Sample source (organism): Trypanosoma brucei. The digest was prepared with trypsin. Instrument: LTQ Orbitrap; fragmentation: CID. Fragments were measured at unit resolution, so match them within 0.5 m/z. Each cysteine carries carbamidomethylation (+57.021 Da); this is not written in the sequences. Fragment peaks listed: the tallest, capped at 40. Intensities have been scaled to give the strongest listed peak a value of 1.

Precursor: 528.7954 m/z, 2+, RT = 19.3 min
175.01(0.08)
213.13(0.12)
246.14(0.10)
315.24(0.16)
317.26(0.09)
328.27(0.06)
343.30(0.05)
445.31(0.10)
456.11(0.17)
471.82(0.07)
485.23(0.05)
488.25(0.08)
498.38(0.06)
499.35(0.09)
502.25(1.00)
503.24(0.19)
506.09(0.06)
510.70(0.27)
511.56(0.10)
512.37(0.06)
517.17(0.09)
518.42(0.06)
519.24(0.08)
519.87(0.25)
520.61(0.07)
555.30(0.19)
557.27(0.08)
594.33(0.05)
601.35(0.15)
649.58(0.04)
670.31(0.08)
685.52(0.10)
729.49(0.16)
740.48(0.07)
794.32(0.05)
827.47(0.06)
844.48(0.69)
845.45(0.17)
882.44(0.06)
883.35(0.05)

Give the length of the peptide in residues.
The peptide is 10 residues long.

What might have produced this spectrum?
VLDQVGQAAR (99%)

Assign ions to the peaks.
502.25,y5
844.48,y8
519.87,precursor-H2O^2+
503.24,y5 isotope
555.30,b5
456.11,b4
845.45,y8 isotope
729.49,y7
601.35,y6
213.13,b2
246.14,y2
445.31,y4
317.26,y3
175.01,y1
740.48,b7
328.27,b3
882.44,b9
827.47,y8-NH3
485.23,y5-NH3
594.33,b6-H2O
794.32,b8-NH3

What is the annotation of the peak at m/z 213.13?
At m/z 213.13 the ion is b2, which denotes the first 2 residues (VL), charge 1+.

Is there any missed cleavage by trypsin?
None were missed.